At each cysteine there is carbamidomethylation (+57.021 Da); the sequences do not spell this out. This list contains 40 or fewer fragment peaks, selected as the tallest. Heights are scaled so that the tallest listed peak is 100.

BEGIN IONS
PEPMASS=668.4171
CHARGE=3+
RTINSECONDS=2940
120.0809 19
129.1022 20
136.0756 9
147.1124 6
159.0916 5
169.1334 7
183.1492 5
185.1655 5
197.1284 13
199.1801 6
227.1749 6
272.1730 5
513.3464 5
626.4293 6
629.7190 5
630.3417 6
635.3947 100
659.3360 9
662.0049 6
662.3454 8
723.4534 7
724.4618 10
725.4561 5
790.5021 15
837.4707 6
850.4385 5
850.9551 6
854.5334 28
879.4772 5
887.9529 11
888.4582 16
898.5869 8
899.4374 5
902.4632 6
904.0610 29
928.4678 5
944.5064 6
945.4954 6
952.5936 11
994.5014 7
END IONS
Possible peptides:
1. VPVQDQVLLLGSKILKPR (0.99)
Elemental formula: C92H163N25O24
Precursor mass error: -0.4 ppm
Explained intensity: 54%
Cleavages seen: 9 of 17
Neutral mass: 2002.229 Da
Residues whose order the peaks leave open: D5-L8, G11-K13, L15-K16, P17-R18
Matched peaks:
y(2): 272.1730
y(4): 513.3464
y(5): 626.4293
y(8): 898.5869
y(14)²⁺: 790.5021
y(15)²⁺: 854.5334
y(16)²⁺: 904.0610
y(17)²⁺: 952.5936
y(17)³⁺: 635.3947
b(2): 197.1284
b(8): 879.4772
y(13)-NH3²⁺: 724.4618
a(2): 169.1334

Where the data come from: Sample details: run type: standard. Fragmentation was done with HCD. Source: synthetic peptides.